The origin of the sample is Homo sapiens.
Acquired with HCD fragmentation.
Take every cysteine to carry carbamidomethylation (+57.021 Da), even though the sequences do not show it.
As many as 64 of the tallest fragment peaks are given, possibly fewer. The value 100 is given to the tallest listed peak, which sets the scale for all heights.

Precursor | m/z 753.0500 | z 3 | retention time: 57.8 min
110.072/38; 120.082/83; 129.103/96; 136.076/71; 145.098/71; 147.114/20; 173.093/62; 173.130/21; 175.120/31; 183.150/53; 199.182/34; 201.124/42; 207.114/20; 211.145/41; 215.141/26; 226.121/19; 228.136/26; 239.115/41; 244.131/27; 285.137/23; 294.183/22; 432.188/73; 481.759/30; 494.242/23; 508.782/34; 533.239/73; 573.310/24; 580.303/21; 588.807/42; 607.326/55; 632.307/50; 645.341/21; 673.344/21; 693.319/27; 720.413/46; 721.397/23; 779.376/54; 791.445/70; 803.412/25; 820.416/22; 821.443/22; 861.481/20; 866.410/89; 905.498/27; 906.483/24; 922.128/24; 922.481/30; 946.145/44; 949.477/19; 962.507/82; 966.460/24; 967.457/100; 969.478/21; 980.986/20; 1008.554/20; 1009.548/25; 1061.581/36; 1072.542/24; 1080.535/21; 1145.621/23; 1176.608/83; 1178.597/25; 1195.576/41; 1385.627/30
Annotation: {"y3": 432.188, "y4": 533.239, "y5": 632.307, "y6": 779.376, "y7": 866.410, "y8": 967.457, "y9": 1080.535, "y10": 1195.576, "b2": 228.136, "b4": 494.242, "b5": 607.326, "b6": 720.413, "b7": 791.445, "b9": 962.507, "b9++": 481.759, "b10": 1061.581, "b11": 1176.608, "b11++": 588.807, "VT-CO internal": 173.130, "VT internal": 201.124, "LT internal": 215.141, "TH internal": 239.115, "HF internal": 285.137, "imm(H)": 110.072, "imm(F)": 120.082}
Likeliest peptide: VQEHLLANGVDLTSFVTHFE with an M+1 precursor (prob. 0.90)
Chemical formula: C102H154N26O32
Theoretical neutral mass: 2255.1222 Da
Intensity explained: 51%
Bonds covered: 14 of 19
Source protein: V-type proton ATPase subunit C 2 (ATP6V1C2, Q8NEY4)
Neutral mass: 2256.128 Da (M+1 peak)
Order not fixed by the main ion series: V1-Q2, E3-H4, N8-G9, H18-E20